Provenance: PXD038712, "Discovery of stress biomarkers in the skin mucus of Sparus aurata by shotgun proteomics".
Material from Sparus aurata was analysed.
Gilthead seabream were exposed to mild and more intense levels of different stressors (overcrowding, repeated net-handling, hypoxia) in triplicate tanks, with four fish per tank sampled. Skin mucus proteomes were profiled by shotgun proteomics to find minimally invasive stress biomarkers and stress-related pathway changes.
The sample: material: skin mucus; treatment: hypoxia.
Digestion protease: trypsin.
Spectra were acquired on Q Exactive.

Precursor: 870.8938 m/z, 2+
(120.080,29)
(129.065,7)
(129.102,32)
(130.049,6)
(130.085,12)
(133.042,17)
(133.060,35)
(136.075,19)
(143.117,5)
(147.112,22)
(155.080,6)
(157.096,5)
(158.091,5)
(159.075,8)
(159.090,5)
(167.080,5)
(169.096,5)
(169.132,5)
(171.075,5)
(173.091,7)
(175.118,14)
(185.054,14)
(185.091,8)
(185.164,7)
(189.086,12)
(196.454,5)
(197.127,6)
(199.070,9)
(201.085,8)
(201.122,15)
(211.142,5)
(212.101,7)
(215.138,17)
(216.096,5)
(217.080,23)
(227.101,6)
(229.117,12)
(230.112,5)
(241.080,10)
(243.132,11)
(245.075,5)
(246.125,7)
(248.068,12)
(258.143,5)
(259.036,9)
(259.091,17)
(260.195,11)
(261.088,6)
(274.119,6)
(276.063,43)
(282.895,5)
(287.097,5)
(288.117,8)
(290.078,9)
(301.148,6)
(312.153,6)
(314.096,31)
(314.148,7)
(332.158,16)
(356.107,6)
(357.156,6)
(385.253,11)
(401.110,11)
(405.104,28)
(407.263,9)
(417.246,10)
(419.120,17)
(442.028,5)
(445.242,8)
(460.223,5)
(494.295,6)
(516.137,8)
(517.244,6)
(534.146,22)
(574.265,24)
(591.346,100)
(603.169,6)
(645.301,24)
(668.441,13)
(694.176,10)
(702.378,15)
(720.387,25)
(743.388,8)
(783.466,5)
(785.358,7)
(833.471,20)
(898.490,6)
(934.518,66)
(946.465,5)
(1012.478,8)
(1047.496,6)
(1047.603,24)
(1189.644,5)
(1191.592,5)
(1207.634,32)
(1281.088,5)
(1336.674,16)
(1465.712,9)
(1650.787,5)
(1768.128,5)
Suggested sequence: DC[Carbamidomethyl]EEC[Carbamidomethyl]ITLEPSFIK
Probability correct: 99%
Chemical formula: C74H117N17O27S2
Calculated monoisotopic mass: 1739.7746 Da
Precursor error: -0.9 ppm
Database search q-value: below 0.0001
Source protein: Stress-induced-phosphoprotein 1 (STIP1, A0A671U2K8)
Residues: 443-456
Taxon: Sparus aurata
Measured neutral mass: 1739.773 Da
Residues whose order the peaks leave open: D1-C2
Marked peaks: 147.11 (y1+), 260.20 (y2+), 407.26 (y3+), 494.30 (y4+), 591.35 (y5+), 720.39 (y6+), 833.47 (y7+), 934.52 (y8+), 1047.60 (y9+), 1207.63 (y10+), 1336.67 (y11+), 1465.71 (y12+), 276.06 (b2+), 405.10 (b3+), 534.15 (b4+), 694.18 (b5+), 129.10 (y1-H2O+), 130.09 (y1-NH3+), 702.38 (y6-H2O+), 516.14 (b4-H2O+), 248.07 (a2+), 157.10 (internal PS-CO), 167.08 (internal PS-H2O), 185.09 (internal PS), 197.13 (internal IT-H2O), 215.14 (internal IT), 227.10 (internal EP), 241.08 (internal EE-H2O), 243.13 (internal LE), 246.13 (internal C[Carbamidomethyl]I-CO), 259.09 (internal EE), 274.12 (internal C[Carbamidomethyl]I), 290.08 (internal C[Carbamidomethyl]E), 314.15 (internal PSF-H2O), 332.16 (internal PSF), 401.11 (internal C[Carbamidomethyl]EE-H2O), 419.12 (internal C[Carbamidomethyl]EE), 445.24 (internal PSFI), 120.08 (imm F), 133.04 (imm C(cam))